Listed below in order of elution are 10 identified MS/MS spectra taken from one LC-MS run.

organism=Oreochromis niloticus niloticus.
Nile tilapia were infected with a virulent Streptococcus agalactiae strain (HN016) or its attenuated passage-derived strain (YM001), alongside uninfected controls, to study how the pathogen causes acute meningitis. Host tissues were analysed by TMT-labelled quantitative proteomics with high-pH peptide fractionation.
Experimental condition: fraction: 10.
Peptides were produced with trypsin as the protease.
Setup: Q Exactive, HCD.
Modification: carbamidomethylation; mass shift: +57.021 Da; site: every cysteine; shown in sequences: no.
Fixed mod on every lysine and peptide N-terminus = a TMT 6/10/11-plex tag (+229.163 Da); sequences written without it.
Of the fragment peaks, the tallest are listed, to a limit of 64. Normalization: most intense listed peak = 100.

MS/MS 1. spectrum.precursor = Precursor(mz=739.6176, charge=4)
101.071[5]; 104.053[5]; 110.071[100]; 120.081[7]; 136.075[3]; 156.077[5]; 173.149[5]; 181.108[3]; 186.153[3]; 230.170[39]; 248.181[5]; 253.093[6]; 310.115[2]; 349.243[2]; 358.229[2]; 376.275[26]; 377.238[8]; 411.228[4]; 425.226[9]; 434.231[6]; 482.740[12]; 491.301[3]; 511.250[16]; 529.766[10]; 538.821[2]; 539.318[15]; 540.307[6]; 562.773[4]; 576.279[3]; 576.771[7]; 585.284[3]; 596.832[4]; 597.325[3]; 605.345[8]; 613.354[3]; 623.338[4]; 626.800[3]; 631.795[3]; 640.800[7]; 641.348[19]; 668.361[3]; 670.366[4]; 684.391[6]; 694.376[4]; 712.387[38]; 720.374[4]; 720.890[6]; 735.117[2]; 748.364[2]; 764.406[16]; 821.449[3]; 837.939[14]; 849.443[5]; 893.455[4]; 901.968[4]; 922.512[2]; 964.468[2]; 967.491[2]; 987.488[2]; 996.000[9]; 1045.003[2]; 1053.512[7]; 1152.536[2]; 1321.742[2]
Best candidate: FYTAHN[+0.9840]GMQFSTFDKDNDK via the M+1 peak - fairly confident, 90%
Chemical formula: C124[13C]12H199N28[15N]3O40S
Calculated monoisotopic mass: 2953.4525 Da
Share of listed intensity explained: 87%
Backbone bonds with an ion: 18 of 18
Measured neutral mass: 2954.441 Da (M+1 peak)
Fragment matches: y1 at 376.275, y2 at 491.301, y3 at 605.345, y4 at 720.374, y5++ at 539.318, y6++ at 596.832, y7++ at 670.366, y8++ at 720.890, y9++ at 764.406, y10++ at 837.939, y11++ at 901.968, y12++ at 967.491, y13++ at 996.000, y14++ at 1053.512, y15+++ at 748.364, b1 at 377.238, b2 at 540.307, b3 at 641.348, b4 at 712.387, b5 at 849.443, b5++ at 425.226, b6 at 964.468, b6++ at 482.740, b7++ at 511.250, b8 at 1152.536, b8++ at 576.771, b9++ at 640.800, y11-NH3++ at 893.455, y13-NH3++ at 987.488, y14-NH3++ at 1045.003, b3-H2O at 623.338, b4-H2O at 694.376, b9-H2O++ at 631.795, a1 at 349.243, a3 at 613.354, a4 at 684.391, a5 at 821.449, parent-NH3++++ at 735.117, HN[+0.9840] internal at 253.093, HN[+0.9840]G internal at 310.115, imm Q at 101.071, imm M at 104.053, imm H at 110.071, imm F at 120.081, imm Y at 136.075, intact tag at 230.170

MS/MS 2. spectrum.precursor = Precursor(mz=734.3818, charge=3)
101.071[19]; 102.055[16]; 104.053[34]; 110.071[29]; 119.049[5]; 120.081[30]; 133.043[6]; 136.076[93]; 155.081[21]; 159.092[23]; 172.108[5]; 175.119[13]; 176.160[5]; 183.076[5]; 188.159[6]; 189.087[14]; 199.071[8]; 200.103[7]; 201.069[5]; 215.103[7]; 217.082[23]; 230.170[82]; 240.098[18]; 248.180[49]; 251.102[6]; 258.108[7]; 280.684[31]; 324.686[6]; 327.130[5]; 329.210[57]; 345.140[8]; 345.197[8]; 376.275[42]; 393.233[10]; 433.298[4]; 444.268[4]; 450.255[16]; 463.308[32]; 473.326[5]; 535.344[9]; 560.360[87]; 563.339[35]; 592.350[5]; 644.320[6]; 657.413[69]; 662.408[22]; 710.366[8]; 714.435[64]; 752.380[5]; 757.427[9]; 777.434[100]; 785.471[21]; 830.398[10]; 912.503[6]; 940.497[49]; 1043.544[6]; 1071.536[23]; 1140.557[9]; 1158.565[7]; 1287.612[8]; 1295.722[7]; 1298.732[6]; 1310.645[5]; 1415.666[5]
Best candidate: YGIVDYMSEQAGPPSK via the M+1 peak - confident, 98%
Chemical formula: C93[13C]8H156N20[15N]2O30S
Calculated monoisotopic mass: 2199.1288 Da
Share of listed intensity explained: 80%
Backbone bonds with an ion: 15 of 15
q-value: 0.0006
Measured neutral mass: 2200.124 Da (M+1 peak)
Fragment matches: y1 at 376.275, y2 at 463.308, y3 at 560.360, y3++ at 280.684, y4 at 657.413, y4++ at 329.210, y5 at 714.435, y6 at 785.471, b1 at 393.233, b2 at 450.255, b3 at 563.339, b4 at 662.408, b5 at 777.434, b6 at 940.497, b7 at 1071.536, b8 at 1158.565, b9 at 1287.612, b10 at 1415.666, b8-H2O at 1140.557, a3 at 535.344, a6 at 912.503, a7 at 1043.544, GP internal at 155.081, QA-CO internal at 172.108, SE-CO internal at 189.087, SE-H2O internal at 199.071, QA internal at 200.103, VD internal at 215.103, SE internal at 217.082, EQ-H2O internal at 240.098, EQ internal at 258.108, SEQ-H2O internal at 327.130, SEQ internal at 345.140, imm Q at 101.071, imm E at 102.055, imm M at 104.053, imm Y at 136.076, intact tag at 230.170

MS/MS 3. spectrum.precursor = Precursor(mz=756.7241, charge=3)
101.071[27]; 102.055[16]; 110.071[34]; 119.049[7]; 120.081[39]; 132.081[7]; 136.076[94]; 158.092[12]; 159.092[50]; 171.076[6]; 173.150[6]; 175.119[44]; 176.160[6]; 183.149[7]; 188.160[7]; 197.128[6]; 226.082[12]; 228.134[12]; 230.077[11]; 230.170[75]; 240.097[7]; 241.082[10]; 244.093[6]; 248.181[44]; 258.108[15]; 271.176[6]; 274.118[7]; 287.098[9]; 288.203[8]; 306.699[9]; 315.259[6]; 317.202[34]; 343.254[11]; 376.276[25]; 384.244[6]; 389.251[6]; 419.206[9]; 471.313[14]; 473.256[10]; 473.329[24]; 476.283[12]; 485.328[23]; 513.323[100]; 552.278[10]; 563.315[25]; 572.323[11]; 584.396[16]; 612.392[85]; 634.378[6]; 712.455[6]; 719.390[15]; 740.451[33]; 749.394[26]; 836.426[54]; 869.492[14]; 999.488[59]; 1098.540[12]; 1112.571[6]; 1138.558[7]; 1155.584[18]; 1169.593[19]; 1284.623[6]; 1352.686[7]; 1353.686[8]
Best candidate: SPVVQENDGLYSWSSTLR via the M+1 peak - confident, 99%
Chemical formula: C97[13C]4H156N25[15N]O33
Calculated monoisotopic mass: 2266.1433 Da
Share of listed intensity explained: 73%
Backbone bonds with an ion: 16 of 17
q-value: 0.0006
Measured neutral mass: 2267.150 Da (M+1 peak)
Fragment matches: y1 at 175.119, y2 at 288.203, y3 at 389.251, y4 at 476.283, y5 at 563.315, y6 at 749.394, y7 at 836.426, y8 at 999.488, y9 at 1112.571, y10 at 1169.593, y11 at 1284.623, b1 at 317.202, b3 at 513.323, b4 at 612.392, b5 at 740.451, b6 at 869.492, b9 at 1155.584, y1-NH3 at 158.092, y2-NH3 at 271.176, b9-NH3 at 1138.558, a3 at 485.328, a4 at 584.396, a5 at 712.455, PV internal at 197.128, EN-H2O internal at 226.082, VQ internal at 228.134, ND internal at 230.077, QE-H2O internal at 240.097, EN internal at 244.093, QE internal at 258.108, SW internal at 274.118, NDG internal at 287.098, imm Q at 101.071, imm E at 102.055, imm Y at 136.076, imm W at 159.092, intact tag at 230.170

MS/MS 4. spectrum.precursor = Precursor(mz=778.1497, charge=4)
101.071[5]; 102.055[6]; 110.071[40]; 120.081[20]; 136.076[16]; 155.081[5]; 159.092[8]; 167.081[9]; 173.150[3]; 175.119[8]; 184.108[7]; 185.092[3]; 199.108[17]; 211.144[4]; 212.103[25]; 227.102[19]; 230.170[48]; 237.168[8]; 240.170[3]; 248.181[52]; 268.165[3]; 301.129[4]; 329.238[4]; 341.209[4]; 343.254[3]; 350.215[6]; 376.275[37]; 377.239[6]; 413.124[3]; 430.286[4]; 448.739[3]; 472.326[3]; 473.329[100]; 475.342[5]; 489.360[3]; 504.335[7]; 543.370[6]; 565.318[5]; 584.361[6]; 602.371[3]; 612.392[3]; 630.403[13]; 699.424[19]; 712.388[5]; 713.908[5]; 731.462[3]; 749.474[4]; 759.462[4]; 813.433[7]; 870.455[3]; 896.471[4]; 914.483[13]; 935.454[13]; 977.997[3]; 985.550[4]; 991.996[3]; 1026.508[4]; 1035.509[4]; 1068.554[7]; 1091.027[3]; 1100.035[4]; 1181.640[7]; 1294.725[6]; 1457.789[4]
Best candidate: FTSFTTPGIIYHCDLSEPNPEPK via the M+1 peak - confident, 98%
Chemical formula: C136[13C]8H216N30[15N]2O42S
Calculated monoisotopic mass: 3107.5680 Da
Share of listed intensity explained: 74%
Backbone bonds with an ion: 17 of 22
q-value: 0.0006
Measured neutral mass: 3108.570 Da (M+1 peak)
Fragment matches: y1 at 376.275, y2 at 473.329, y2++ at 237.168, y3 at 602.371, y4 at 699.424, y4++ at 350.215, b1 at 377.239, b3 at 565.318, b4 at 712.388, b5 at 813.433, b6 at 914.483, b8 at 1068.554, b9 at 1181.640, b10 at 1294.725, b11 at 1457.789, b14++ at 935.454, b15++ at 991.996, b16++ at 1035.509, b17++ at 1100.035, y3-H2O at 584.361, y4-H2O++ at 341.209, b6-H2O at 896.471, b16-H2O++ at 1026.508, b17-H2O++ at 1091.027, PG internal at 155.081, PN-CO internal at 184.108, TP internal at 199.108, PN internal at 212.103, EP internal at 227.102, PGI internal at 268.165, YH internal at 301.129, HCD internal at 413.124, imm E at 102.055, imm H at 110.071, imm F at 120.081, imm Y at 136.076, intact tag at 230.170

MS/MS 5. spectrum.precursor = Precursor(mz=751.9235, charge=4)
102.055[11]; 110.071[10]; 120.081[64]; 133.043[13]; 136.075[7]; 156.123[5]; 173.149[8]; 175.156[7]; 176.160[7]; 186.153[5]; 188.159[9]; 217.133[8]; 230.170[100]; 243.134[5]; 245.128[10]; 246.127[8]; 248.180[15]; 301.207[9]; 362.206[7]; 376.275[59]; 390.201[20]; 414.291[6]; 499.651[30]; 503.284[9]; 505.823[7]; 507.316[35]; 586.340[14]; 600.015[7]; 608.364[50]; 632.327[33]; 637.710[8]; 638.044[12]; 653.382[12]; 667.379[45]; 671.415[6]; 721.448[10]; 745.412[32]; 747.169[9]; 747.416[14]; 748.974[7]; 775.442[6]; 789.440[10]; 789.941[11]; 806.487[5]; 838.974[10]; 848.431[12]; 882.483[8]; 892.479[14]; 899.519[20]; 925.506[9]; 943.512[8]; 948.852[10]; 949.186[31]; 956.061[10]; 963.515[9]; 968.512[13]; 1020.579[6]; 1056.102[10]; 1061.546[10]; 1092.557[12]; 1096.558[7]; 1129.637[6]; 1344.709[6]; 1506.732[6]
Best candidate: CLELFAELGEDKENYKK via the M+2 peak - confident, 99%
Chemical formula: C124[13C]16H224N26[15N]4O39S
Calculated monoisotopic mass: 3001.6606 Da
Share of listed intensity explained: 56%
Backbone bonds with an ion: 12 of 16
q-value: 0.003
Measured neutral mass: 3003.665 Da (M+2 peak)
Fragment matches: y1 at 376.275, y4++ at 505.823, y6++ at 748.974, y6+++ at 499.651, y7++ at 806.487, y9++ at 899.519, y9+++ at 600.015, y10++ at 956.061, y10+++ at 637.710, y11++ at 1020.579, y12++ at 1056.102, y13++ at 1129.637, b1 at 390.201, b2 at 503.284, b3 at 632.327, b4 at 745.412, b5 at 892.479, b6 at 963.515, b7 at 1092.557, b11 at 1506.732, a1 at 362.206, parent-NH3++++ at 747.169, LE internal at 243.134, imm E at 102.055, imm F at 120.081, imm C(cam) at 133.043, imm Y at 136.075, intact tag at 230.170, y10+++ isotope at 638.044, parent-NH3++++ isotope at 747.416

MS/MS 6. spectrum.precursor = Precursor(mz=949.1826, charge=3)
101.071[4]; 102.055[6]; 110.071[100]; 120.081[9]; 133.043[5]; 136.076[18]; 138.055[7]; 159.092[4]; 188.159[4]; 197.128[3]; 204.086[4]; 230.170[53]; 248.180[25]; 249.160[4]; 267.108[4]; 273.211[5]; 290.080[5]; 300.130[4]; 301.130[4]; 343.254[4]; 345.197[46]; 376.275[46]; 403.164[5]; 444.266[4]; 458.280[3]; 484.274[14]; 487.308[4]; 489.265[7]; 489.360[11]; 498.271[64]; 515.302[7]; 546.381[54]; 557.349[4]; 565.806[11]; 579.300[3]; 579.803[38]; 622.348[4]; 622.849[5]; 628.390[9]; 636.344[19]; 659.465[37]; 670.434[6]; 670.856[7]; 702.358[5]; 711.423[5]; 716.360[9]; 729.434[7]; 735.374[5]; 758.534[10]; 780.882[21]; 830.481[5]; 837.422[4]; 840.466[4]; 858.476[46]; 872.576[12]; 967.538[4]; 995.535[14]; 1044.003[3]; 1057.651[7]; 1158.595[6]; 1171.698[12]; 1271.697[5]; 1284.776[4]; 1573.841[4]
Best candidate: N[+0.9840]GLLTEHYICEINGQNVIGLK via the M+1 peak - fairly confident, 90%
Chemical formula: C120[13C]8H208N30[15N]2O38S
Calculated monoisotopic mass: 2843.5257 Da
Share of listed intensity explained: 83%
Backbone bonds with an ion: 18 of 20
Measured neutral mass: 2844.526 Da (M+1 peak)
Fragment matches: y1 at 376.275, y2 at 489.360, y3 at 546.381, y4 at 659.465, y5 at 758.534, y6 at 872.576, y8 at 1057.651, y9 at 1171.698, y10 at 1284.776, b1 at 345.197, b3 at 515.302, b4 at 628.390, b5 at 729.434, b6 at 858.476, b7 at 995.535, b7++ at 498.271, b8 at 1158.595, b8++ at 579.803, b9++ at 636.344, b10++ at 716.360, b11++ at 780.882, b12++ at 837.422, b16++ at 1044.003, b5-H2O at 711.423, b6-H2O at 840.466, b7-H2O++ at 489.265, a3 at 487.308, a6 at 830.481, a7 at 967.538, EH internal at 267.108, CE internal at 290.080, NGQ internal at 300.130, HY internal at 301.130, ICE internal at 403.164, imm Q at 101.071, imm E at 102.055, imm H at 110.071, imm C(cam) at 133.043, imm Y at 136.076, intact tag at 230.170

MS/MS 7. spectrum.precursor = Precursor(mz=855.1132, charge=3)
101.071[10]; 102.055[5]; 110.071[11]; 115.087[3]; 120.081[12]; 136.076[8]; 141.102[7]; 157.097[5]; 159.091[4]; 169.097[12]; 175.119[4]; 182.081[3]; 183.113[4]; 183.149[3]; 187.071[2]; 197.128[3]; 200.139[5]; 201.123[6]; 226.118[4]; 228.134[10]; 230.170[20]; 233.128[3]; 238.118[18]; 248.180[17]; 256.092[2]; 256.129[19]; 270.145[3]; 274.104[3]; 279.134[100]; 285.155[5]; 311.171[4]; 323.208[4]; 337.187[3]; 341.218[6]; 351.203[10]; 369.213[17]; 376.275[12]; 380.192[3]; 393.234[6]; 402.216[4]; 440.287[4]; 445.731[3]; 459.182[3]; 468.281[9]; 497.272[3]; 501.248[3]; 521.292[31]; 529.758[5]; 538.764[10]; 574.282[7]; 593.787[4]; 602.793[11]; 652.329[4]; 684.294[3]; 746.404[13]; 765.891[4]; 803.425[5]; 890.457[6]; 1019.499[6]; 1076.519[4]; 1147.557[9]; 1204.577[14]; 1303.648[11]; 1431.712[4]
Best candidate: YQPQGSEGAGVQVTSVPASLVPY - confident, 99%
Chemical formula: C112[13C]4H180N27[15N]O37
Calculated monoisotopic mass: 2562.3169 Da
Mass error: +0.3 ppm
Share of listed intensity explained: 61%
Backbone bonds with an ion: 13 of 22
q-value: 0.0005
Measured neutral mass: 2562.318 Da
Fragment matches: y1 at 182.081, y2 at 279.134, b1 at 393.234, b2 at 521.292, b4 at 746.404, b5 at 803.425, b6 at 890.457, b7 at 1019.499, b8 at 1076.519, b9 at 1147.557, b10 at 1204.577, b11 at 1303.648, b12 at 1431.712, AGV internal at 228.134, PAS-H2O internal at 238.118, GSE-H2O internal at 256.092, PAS internal at 256.129, GSE internal at 274.104, GVQ internal at 285.155, PASL internal at 369.213, PASLV internal at 468.281, imm Q at 101.071, imm E at 102.055, imm Y at 136.076, intact tag at 230.170

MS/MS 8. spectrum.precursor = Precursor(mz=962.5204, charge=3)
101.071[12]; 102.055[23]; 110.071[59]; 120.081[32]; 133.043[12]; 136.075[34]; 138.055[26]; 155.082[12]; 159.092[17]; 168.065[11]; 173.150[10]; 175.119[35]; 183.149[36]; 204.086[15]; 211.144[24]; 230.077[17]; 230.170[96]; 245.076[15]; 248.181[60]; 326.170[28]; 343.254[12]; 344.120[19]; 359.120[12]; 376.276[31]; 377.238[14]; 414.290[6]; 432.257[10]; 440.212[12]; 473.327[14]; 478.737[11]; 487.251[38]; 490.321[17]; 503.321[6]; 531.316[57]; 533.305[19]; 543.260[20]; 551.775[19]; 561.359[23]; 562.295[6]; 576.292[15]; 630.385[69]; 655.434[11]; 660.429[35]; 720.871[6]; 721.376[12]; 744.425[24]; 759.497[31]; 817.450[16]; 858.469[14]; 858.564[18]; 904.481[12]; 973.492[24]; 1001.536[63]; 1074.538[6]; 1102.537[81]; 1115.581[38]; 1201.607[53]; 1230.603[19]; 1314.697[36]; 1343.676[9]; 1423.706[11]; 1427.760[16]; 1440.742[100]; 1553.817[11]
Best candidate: MGIVNNDEVLLP[+15.9949]LDNPSGNITGTVR via the M+2 peak - fairly confident, 90%
Chemical formula: C120[13C]4H208N33[15N]O42S
Calculated monoisotopic mass: 2882.5011 Da
Share of listed intensity explained: 47%
Backbone bonds with an ion: 18 of 24
Measured neutral mass: 2884.539 Da (M+2 peak)
Fragment matches: y1 at 175.119, y4 at 432.257, y5 at 533.305, y8 at 817.450, y9 at 904.481, y10 at 1001.536, y11 at 1115.581, y12 at 1230.603, y13 at 1343.676, b3 at 531.316, b4 at 630.385, b5 at 744.425, b6 at 858.469, b7 at 973.492, b8 at 1102.537, b9 at 1201.607, b10 at 1314.697, b11 at 1427.760, a3 at 503.321, a8 at 1074.538, NND internal at 344.120, NDE internal at 359.120, LDNP internal at 440.212, imm E at 102.055, intact tag at 230.170

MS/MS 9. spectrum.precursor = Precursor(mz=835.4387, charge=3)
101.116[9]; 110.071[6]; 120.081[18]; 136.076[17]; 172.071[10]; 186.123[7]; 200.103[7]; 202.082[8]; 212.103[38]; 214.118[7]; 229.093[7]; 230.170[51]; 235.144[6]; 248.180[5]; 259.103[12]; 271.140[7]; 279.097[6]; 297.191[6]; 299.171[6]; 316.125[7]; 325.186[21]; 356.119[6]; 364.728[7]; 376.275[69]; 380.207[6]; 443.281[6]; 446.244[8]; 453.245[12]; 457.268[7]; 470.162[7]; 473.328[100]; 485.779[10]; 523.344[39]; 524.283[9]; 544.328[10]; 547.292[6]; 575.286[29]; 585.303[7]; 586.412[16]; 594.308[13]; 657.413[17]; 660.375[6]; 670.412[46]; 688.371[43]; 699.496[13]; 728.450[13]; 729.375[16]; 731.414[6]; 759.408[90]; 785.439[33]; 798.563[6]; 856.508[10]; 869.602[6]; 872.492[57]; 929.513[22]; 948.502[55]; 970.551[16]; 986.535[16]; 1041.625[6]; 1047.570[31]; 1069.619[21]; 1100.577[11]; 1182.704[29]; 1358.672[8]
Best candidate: SEELALGGNSGNVVYDFFK - confident, 99%
Chemical formula: C108[13C]8H176N24[15N]2O35
Calculated monoisotopic mass: 2503.3000 Da
Mass error: -2.3 ppm
Share of listed intensity explained: 61%
Backbone bonds with an ion: 15 of 18
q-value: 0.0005
Measured neutral mass: 2503.294 Da
Fragment matches: y1 at 376.275, y2 at 523.344, y3 at 670.412, y4 at 785.439, y5 at 948.502, y6 at 1047.570, b2 at 446.244, b3 at 575.286, b4 at 688.371, b5 at 759.408, b6 at 872.492, b7 at 929.513, b8 at 986.535, b9 at 1100.577, b12 at 1358.672, a3 at 547.292, a4 at 660.375, a5 at 731.414, GN internal at 172.071, NV-CO internal at 186.123, NS internal at 202.082, NV internal at 214.118, GGN internal at 229.093, GNS internal at 259.103, GNV internal at 271.140, YD internal at 279.097, ALGG internal at 299.171, GGNS internal at 316.125, imm F at 120.081, imm Y at 136.076, intact tag at 230.170

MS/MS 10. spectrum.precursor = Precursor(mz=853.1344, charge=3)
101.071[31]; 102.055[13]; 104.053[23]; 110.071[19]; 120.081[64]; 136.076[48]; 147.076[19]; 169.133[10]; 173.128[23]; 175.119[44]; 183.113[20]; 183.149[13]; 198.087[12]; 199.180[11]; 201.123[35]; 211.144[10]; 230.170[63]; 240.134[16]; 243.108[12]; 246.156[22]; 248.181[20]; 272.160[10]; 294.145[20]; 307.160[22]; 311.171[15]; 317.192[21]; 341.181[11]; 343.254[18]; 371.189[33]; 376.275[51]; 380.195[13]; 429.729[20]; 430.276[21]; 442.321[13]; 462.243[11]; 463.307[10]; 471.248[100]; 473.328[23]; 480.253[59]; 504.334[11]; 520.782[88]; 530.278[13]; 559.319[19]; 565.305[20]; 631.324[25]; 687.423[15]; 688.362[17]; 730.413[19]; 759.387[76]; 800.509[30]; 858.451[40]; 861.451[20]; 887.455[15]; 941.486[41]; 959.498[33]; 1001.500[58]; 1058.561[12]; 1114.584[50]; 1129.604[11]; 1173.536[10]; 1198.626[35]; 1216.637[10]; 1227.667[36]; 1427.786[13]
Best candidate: DQGTQVTVASILLNQAEELAAR via the M+1 peak - confident, 99%
Chemical formula: C106[13C]4H187N30[15N]O38
Calculated monoisotopic mass: 2555.3758 Da
Share of listed intensity explained: 42%
Backbone bonds with an ion: 18 of 21
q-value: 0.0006
Measured neutral mass: 2556.381 Da (M+1 peak)
Fragment matches: y1 at 175.119, y2 at 246.156, y3 at 317.192, y4 at 430.276, y5 at 559.319, y6 at 688.362, y8 at 887.455, y9 at 1001.500, y10 at 1114.584, y11 at 1227.667, y13 at 1427.786, b3 at 530.278, b4 at 631.324, b5 at 759.387, b6 at 858.451, b7 at 959.498, b8 at 1058.561, b9 at 1129.604, b10 at 1216.637, b7-H2O at 941.486, b10-H2O at 1198.626, TVA internal at 272.160, imm Q at 101.071, imm E at 102.055, intact tag at 230.170